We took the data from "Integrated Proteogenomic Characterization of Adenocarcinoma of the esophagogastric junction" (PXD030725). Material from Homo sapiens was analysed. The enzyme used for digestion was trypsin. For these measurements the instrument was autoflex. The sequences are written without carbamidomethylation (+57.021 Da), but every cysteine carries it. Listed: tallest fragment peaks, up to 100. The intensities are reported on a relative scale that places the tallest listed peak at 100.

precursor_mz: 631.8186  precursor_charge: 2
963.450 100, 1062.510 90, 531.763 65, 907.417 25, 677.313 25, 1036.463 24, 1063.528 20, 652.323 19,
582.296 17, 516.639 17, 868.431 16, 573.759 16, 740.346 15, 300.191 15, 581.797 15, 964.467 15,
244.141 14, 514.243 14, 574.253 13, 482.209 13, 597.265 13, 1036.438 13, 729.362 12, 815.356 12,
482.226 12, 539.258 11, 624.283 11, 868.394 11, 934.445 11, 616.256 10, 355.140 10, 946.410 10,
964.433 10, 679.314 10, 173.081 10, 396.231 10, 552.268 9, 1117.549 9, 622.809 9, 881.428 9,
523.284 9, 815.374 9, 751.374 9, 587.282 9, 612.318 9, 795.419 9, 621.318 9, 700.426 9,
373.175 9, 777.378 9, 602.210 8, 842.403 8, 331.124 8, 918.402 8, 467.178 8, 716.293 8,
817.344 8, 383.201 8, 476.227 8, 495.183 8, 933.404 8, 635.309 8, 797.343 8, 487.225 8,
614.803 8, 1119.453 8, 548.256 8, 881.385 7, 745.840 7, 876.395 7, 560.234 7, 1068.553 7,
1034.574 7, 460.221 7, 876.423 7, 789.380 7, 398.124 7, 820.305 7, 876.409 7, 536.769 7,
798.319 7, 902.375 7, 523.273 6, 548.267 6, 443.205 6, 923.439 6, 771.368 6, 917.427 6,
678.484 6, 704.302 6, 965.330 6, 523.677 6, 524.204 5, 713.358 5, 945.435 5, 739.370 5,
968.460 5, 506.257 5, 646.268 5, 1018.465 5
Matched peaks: {"300.191": "b3", "482.226": "y8++", "506.257": "y4-NH3", "523.284": "y4", "531.763": "y9++", "622.809": "parent-H2O++", "635.309": "y5-NH3", "652.323": "y5", "740.346": "b7", "771.368": "y6-H2O", "789.380": "y6", "868.431": "b8", "876.423": "y7", "945.435": "y8-H2O", "946.410": "y8-NH3", "963.450": "y8", "1062.510": "y9"}
ID: TVVSSHEQFTK [almost certain]
Mods: none
Explained intensity: 33%
Bonds covered: 7 of 10
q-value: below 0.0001
Species: Homo sapiens
Specificity: one end was not made by the enzyme
Order not shown by the fragments: T1-V2, F9-K11